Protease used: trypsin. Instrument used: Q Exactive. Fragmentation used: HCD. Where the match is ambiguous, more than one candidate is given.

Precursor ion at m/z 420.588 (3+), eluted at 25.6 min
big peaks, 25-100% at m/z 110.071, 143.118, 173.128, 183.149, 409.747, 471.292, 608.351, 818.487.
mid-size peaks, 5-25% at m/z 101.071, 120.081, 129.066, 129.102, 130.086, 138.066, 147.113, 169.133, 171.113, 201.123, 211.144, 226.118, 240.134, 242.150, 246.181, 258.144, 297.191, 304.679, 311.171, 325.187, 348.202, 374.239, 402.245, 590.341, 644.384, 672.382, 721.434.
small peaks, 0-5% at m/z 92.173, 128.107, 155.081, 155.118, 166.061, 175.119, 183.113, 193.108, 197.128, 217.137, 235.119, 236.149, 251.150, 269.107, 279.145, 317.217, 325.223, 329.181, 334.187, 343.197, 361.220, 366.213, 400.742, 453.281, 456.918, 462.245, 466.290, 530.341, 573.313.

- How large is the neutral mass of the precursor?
  The m/z less the proton mass (1.00728), all multiplied by 3, is 1258.742 Da.

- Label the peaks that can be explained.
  [(147.11, "y1"), (246.18, "y2"), (317.22, "y3"), (374.24, "y4"), (471.29, "y5"), (236.15, "y5^2+"), (608.35, "y6"), (304.68, "y6^2+"), (721.43, "y7"), (361.22, "y7^2+"), (818.49, "y8"), (409.75, "y8^2+"), (466.29, "y9^2+"), (129.07, "b2"), (242.15, "b3"), (329.18, "b4"), (129.10, "y1-H2O"), (130.09, "y1-NH3"), (311.17, "b4-H2O"), (101.07, "a2"), (143.12, "int(GI-CO)"), (155.08, "int(PG)"), (171.11, "int(GI)"), (173.13, "int(IS-CO)"), (183.11, "int(IS-H2O)"), (183.15, "int(IP-CO)"), (201.12, "int(IS)"), (211.14, "int(IP)"), (226.12, "int(PGA)"), (235.12, "int(HP)"), (240.13, "int(GIS-H2O)"), (251.15, "int(LH)"), (258.14, "int(GIS)"), (325.19, "int(PGAV)"), (348.20, "int(PLH)"), (573.31, "int(PLHPGA)"), (110.07, "immonium H")]

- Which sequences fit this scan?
  AGISIPLHPGAVK (confidence 99%)

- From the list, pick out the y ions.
  y1, y2, y3, y4, y5, y6, y7, y8 and y9.